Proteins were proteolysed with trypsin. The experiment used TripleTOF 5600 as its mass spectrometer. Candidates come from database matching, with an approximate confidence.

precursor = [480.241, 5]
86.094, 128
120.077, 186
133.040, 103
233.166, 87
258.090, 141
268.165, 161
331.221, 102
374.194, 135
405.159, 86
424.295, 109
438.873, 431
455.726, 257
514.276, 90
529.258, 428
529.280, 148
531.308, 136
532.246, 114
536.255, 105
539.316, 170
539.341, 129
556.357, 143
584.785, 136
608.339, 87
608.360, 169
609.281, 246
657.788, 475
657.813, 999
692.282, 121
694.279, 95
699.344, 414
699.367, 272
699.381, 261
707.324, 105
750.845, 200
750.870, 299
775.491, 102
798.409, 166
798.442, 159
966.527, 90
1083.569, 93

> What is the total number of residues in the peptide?
The peptide has 20 residues.

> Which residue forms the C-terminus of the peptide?
Arginine (R)

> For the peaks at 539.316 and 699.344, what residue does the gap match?
The gap equals 160.028 and corresponds to cysteine (C) with carbamidomethylation, which has a residue mass of 160.031.

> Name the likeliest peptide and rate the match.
{"KPVVDC[Carbamidomethyl]VVSVPC[Carbamidomethyl]FYTDAERR": "confident"}

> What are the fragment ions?
| m/z | ion |
|---|---|
| 331.221 | y2 |
| 531.308 | y4 |
| 374.194 | y6²⁺ |
| 455.726 | y7²⁺ |
| 529.258 | y8²⁺ |
| 609.281 | y9²⁺ |
| 657.788 | y10²⁺ |
| 438.873 | y10³⁺ |
| 707.324 | y11²⁺ |
| 750.845 | y12²⁺ |
| 424.295 | b4 |
| 539.316 | b5 |
| 699.344 | b6 |
| 798.409 | b7 |
| 1083.569 | b10 |
| 514.276 | y4-NH3 |
| 966.527 | b9-H2O |
| 258.090 | internal PC[Carbamidomethyl] |
| 405.159 | internal PC[Carbamidomethyl]F |

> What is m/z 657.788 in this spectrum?
m/z 657.788 is identified as y10²⁺, representing the last 10 residues (PCFYTDAERR), charge 2+.

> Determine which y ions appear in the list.
y2, y4, y6, y7, y8, y9, y10, y11 and y12.

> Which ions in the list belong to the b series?
b4, b5, b6, b7 and b10.